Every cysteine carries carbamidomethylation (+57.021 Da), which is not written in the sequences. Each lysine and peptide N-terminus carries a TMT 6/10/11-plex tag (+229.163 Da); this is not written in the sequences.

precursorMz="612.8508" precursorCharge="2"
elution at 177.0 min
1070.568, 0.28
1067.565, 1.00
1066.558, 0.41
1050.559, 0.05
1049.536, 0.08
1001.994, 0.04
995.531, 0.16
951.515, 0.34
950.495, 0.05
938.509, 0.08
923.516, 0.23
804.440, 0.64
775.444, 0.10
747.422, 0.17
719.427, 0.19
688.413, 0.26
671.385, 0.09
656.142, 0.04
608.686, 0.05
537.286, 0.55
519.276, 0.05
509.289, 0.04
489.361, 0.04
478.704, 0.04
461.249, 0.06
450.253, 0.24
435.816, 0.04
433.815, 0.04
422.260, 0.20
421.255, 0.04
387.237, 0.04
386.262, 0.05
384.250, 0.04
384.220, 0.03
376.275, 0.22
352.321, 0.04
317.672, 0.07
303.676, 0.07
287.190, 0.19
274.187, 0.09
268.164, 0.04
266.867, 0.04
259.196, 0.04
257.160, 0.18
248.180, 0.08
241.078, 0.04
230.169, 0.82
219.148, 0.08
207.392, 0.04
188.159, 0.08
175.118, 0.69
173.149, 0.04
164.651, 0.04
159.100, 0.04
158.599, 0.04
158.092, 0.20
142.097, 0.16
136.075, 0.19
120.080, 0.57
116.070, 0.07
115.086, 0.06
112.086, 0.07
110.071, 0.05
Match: GYSPIGFVR 99%
Mods: only the fixed ones | Elemental formula: C55[13C]4H90N13[15N]O14 | Precursor error: +0.4 ppm | Cleavages seen: 7 of 8 | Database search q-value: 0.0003 | Residues the ladder does not order: P4-I5
Fragment matches: y1 +R 175.118; y2 +V 274.187; y3 +F 421.255; y6 +PIG 688.413; y7 +S 775.444; y8 +Y 938.509; b1 +G 287.190; b2 +Y 450.253; b3 +S 537.286; b5 +PI 747.422; b6 +G 804.440; b7 +F 951.515; y1-NH3 158.092; y2-NH3 257.160; y4-NH3 461.249; y6-NH3 671.385; b3-H2O 519.276; a1 259.196; a2 422.260; a3 509.289; a5 719.427; a7 923.516; int. PIG 268.164; imm(R-NH3) 112.086; imm(F) 120.080; imm(Y) 136.075; intact tag 230.169

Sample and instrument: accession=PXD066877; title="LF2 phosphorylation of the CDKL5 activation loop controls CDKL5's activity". Species: Chlamydomonas reinhardtii. Proteolysis was carried out with trypsin. Fragmentation technique: HCD.